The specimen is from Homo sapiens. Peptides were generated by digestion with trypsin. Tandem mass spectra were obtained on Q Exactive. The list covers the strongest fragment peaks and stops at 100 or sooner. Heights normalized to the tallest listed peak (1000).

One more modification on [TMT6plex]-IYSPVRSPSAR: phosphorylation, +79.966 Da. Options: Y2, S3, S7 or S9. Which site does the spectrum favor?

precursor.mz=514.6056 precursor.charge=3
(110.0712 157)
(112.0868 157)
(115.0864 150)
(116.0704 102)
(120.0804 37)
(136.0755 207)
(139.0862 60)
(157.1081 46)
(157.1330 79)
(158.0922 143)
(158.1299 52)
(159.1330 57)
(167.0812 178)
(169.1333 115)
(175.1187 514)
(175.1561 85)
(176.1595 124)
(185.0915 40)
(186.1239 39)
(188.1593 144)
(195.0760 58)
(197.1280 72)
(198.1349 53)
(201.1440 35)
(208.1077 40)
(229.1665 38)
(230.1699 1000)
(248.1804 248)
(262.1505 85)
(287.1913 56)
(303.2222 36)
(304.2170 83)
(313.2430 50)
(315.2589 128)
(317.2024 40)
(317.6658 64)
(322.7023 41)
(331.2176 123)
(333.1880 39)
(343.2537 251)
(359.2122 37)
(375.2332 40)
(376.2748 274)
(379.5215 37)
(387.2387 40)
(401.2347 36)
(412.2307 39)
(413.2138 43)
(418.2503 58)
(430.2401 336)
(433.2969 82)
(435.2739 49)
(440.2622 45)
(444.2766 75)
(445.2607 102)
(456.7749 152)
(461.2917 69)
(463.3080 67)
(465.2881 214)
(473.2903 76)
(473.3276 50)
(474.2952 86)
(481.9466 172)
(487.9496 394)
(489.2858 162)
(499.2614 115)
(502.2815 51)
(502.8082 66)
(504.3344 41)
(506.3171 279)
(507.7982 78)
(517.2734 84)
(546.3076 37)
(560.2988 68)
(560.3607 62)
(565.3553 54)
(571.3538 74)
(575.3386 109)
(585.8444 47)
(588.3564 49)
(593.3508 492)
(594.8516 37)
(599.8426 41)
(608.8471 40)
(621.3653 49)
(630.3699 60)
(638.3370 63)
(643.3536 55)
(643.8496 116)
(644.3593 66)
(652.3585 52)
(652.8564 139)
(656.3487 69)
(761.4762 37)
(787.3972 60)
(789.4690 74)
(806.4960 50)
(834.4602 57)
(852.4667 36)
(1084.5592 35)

S7 carries the modification: [TMT6plex]-IYSPVRS[Phospho]PSAR. Ion evidence (y3+ at 333.1880 and y4+ at 430.2401) fits S7, not S9. Modification at S7 explains b6++ at 473.2903, b3+ at 593.3508 and b5+ at 789.4690; modification at S3 does not. The fragment evidence, b6++ at 473.2903, b2+ at 506.3171 and b3+ at 593.3508, agrees with S7 but not with Y2.

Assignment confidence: 0.85
Other contenders: [TMT6plex]-IYS[Phospho]PVRSPSAR 0.15
Peak identities, assuming the first: 112.0868 imm. R-NH3 | 136.0755 imm. Y | 157.1081 y1-H2O+ | 158.0922 y1-NH3+ | 175.1187 y1+ | 230.1699 whole tag | 315.2589 a1+ | 333.1880 y3+ | 343.2537 b1+ | 412.2307 y4-H2O+ | 413.2138 y4-NH3+ | 430.2401 y4+ | 440.2622 int SPVR | 473.2903 b6++ | 481.9466 prec-H3PO4+++ | 499.2614 y5-H3PO4+ | 506.3171 b2+ | 507.7982 b7-H3PO4++ | 565.3553 a3+ | 575.3386 b3-H2O+ | 593.3508 b3+ | 599.8426 b9-H3PO4++ | 761.4762 a5+ | 789.4690 b5+